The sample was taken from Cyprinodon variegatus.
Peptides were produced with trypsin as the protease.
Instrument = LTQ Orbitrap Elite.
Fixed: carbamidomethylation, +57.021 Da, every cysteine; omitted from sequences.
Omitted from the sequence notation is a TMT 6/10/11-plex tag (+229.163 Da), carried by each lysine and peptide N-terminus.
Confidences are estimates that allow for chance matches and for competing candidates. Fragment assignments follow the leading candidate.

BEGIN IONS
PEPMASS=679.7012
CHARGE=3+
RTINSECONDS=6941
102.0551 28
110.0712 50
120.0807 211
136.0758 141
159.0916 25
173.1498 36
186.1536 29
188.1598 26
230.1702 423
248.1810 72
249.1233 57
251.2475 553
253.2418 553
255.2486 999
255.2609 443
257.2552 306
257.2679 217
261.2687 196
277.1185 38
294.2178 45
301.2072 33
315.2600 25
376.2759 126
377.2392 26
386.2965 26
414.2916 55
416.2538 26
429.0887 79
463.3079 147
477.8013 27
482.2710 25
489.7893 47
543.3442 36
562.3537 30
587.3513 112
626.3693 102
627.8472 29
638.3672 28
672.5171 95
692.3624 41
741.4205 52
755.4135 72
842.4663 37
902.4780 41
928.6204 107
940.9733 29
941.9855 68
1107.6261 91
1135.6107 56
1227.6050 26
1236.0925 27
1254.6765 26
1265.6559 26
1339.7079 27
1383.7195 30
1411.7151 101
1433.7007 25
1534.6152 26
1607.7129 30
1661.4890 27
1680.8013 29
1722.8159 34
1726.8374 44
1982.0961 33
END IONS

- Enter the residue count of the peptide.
  It has 13 residues.

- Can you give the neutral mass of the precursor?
  2036.082 Da, the result of (m/z minus 1.00728) times 3.

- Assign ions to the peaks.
  immonium E = 102.0551 | immonium F = 120.0807 | immonium Y = 136.0758 | tag ion = 230.1702 | y(1) = 376.2759 | b(1) = 377.2392 | y(2) = 463.3079 | b(3)-NH3 = 587.3513 | y(3) = 626.3693 | b(5)-NH3 = 741.4205 | y(4) = 755.4135 | b(6)-NH3 = 842.4663 | y(5) = 902.4780 | b(8) = 1135.6107 | b(9)-NH3 = 1265.6559 | a(10) = 1383.7195 | b(10) = 1411.7151 | y(10) = 1433.7007

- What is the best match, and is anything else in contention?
  FARPGTFEFEYSK 99%